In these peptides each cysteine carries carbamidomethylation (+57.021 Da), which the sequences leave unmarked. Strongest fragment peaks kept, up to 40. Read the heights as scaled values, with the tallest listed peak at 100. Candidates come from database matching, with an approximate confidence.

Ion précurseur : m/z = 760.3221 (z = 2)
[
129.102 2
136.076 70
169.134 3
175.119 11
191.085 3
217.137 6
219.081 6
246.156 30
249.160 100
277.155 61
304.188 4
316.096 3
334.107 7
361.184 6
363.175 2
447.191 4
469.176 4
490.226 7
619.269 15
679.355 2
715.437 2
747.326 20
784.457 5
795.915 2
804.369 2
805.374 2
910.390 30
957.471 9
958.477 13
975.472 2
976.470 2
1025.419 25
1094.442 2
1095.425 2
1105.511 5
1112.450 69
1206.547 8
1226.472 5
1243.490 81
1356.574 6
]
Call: YLMSDYQEEDAR
Posterior probability: 99%
Mods: none
Elemental formula: C64H94N16O25S
Calculated mass: 1518.6297 Da
Bonds covered: 11 of 11
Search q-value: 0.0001
Source protein: Slr0727 protein (slr0727, P72671)
Species: Synechocystis sp.
Observed mass: 1518.630 Da
Ions assigned: 136.08 -> imm Y | 175.12 -> y1 | 191.09 -> MS-CO internal | 219.08 -> MS internal | 246.16 -> y2 | 249.16 -> a2 | 277.16 -> b2 | 316.10 -> MSD-H2O internal | 334.11 -> MSD internal | 361.18 -> y3 | 447.19 -> LMSD internal | 490.23 -> y4 | 619.27 -> y5 | 747.33 -> y6 | 910.39 -> y7 | 1025.42 -> y8 | 1094.44 -> y9-H2O | 1095.43 -> y9-NH3 | 1112.45 -> y9 | 1226.47 -> y10-NH3 | 1243.49 -> y10 | 1356.57 -> y11

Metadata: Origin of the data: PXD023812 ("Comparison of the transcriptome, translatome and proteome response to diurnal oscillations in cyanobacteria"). Origin (species): Synechocystis sp. PCC 6803 substr. GT-I. Experimental condition: strain: PCC 6803 substrain GT-I; material: cells; medium: BG-11; setting: turbidostat photobioreactor, artificial day-night light regime, 7% CO2. The protease used was trypsin. Tandem mass spectra were obtained on Q Exactive HF by means of HCD fragmentation.